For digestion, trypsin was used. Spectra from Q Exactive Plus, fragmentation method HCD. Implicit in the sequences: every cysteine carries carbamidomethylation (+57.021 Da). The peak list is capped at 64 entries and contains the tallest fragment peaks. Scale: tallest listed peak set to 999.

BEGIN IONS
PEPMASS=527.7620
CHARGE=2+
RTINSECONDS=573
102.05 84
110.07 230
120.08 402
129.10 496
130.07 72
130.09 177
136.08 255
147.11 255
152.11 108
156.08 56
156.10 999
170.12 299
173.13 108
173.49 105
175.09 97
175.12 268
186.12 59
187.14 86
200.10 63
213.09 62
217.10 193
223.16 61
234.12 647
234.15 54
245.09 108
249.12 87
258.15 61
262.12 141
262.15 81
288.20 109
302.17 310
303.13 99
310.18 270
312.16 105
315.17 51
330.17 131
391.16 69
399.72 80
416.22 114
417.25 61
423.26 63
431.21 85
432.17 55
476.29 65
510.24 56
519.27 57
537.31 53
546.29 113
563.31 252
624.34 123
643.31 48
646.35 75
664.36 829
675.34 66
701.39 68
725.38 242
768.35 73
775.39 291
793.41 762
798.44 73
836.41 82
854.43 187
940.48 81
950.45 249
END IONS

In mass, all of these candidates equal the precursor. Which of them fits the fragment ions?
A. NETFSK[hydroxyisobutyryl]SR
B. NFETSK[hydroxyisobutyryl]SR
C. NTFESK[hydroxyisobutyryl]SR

(B)
Count the b and y ions that match: 5 for A, 9 for B and 5 for C.

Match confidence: 90%
Marked peaks: 175.12 = y1 +R | 262.15 = y2 +S | 476.29 = y3 +K[hydroxyisobutyryl] | 563.31 = y4 +S | 664.36 = y5 +T | 793.41 = y6 +E | 940.48 = y7 +F | 262.12 = b2 +NF | 391.16 = b3 +E | 546.29 = y4-NH3 | 646.35 = y5-H2O | 775.39 = y6-H2O | 245.09 = b2-NH3 | 234.12 = a2 | 102.05 = immonium E | 120.08 = immonium F